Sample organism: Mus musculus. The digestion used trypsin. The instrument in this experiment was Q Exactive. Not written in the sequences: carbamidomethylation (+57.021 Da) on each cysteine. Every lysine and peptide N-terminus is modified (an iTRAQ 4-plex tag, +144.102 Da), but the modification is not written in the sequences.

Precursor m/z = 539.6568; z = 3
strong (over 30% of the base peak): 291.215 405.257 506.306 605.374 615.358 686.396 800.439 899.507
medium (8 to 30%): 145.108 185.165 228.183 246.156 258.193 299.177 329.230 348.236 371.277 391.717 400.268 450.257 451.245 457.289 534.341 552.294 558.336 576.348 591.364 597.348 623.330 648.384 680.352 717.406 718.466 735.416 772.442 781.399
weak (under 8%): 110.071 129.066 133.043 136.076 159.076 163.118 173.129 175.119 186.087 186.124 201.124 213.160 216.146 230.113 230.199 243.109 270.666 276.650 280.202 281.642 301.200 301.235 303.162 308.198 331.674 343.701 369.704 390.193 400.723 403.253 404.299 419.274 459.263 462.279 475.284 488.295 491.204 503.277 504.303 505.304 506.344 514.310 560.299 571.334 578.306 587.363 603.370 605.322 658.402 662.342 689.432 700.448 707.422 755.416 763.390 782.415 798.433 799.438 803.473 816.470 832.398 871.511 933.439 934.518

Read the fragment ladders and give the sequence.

The precursor sits at m/z 539.6568 with charge 3+, so the neutral mass is 1615.949 Da.

y series, C-terminal end first, starting from the mass of water plus a proton (19.018):
y1 291.215: +272.197 = K(+144.10)
y2 348.236: +57.021 = G
y3 405.257: +57.021 = G
y4 506.306: +101.049 = T
y5 605.374: +99.068 = V
Subtract the last y ion from the whole peptide (MH+): 1011.58 = a gap of unknown composition

b-ion ladder, read starting at the N-terminus, from a single proton (1.007):
b1 216.146: +215.139 = A with the terminal +144.10
b2 329.230: +113.084 = L/I
b3 400.268: +71.038 = A
b4 457.289: +57.021 = G
b5 558.336: +101.047 = T
b6 615.358: +57.022 = G
b7 686.396: +71.038 = A
b8 800.439: +114.043 = N
b9 899.507: +99.068 = V

Between the cleavages of b 899.507 and y 605.374, by the precursor mass: 113.08 = L/I

Spectrum assigned to AIAGTGANVIVTGGK (calc. 1615.950 Da). The mass differences alone cannot distinguish L from I.

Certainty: near certain, 99%
Interpreted peaks:
int(AG)	129.066
tag ion	145.108
int(GT)	159.076
int(VT-28)	173.129
int(VI-28)	185.165
int(AN)	186.087
int(VT)	201.124
int(VI)	213.160
b1	216.146
int(AGT)	230.113
int(GAN)	243.109
y1	291.215
a2	301.235
b2	329.230
y2	348.236
b3	400.268
y3	405.257
b4	457.289
y4-18	488.295
y4	506.306
b5	558.336
y5-18	587.363
b6-18	597.348
y5	605.374
b6	615.358
a7	658.402
b7	686.396
y6-18	700.448
a8	772.442
b8	800.439
a9	871.511
b9	899.507